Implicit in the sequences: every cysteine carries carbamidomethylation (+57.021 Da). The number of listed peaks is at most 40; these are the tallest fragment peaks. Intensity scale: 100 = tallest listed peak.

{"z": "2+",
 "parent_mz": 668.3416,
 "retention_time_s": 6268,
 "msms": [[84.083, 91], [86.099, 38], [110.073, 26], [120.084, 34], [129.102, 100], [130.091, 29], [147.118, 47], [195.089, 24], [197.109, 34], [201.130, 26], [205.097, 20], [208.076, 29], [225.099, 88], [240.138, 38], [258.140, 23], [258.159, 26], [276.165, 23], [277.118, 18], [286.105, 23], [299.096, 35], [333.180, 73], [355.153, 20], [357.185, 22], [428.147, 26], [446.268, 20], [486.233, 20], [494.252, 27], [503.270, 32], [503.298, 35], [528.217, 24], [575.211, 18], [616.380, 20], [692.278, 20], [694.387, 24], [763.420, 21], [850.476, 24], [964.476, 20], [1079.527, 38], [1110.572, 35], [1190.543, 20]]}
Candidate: KQDNSFLGVAEK
Posterior probability: 0.99
Theoretical neutral mass: 1334.6830 Da
From protein: Putative beta-lactamase HcpE (hcpE, O25021)
Location: 25-36
Taxon: Helicobacter pylori
Neutral mass: 1334.669 Da
Cleavage: one end was not made by the enzyme
Residues the ladder does not order: K1-Q2, V9-A10
Fragment ions: 147.118 (y1+) | 276.165 (y2+) | 446.268 (y4+) | 503.270 (y5+) | 616.380 (y6+) | 763.420 (y7+) | 850.476 (y8+) | 964.476 (y9+) | 1079.527 (y10+) | 486.233 (b4+) | 129.102 (y1-H2O+) | 130.091 (y1-NH3+) | 258.140 (y2-H2O+) | 1190.543 (y11-NH3+) | 240.138 (b2-NH3+) | 355.153 (b3-NH3+) | 357.185 (internal GVAE) | 84.083 (immonium K-NH3) | 86.099 (immonium L/I) | 120.084 (immonium F)

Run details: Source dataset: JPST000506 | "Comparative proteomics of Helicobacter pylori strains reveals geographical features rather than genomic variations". The sample: organism: Helicobacter pylori. Proteins were proteolysed with trypsin.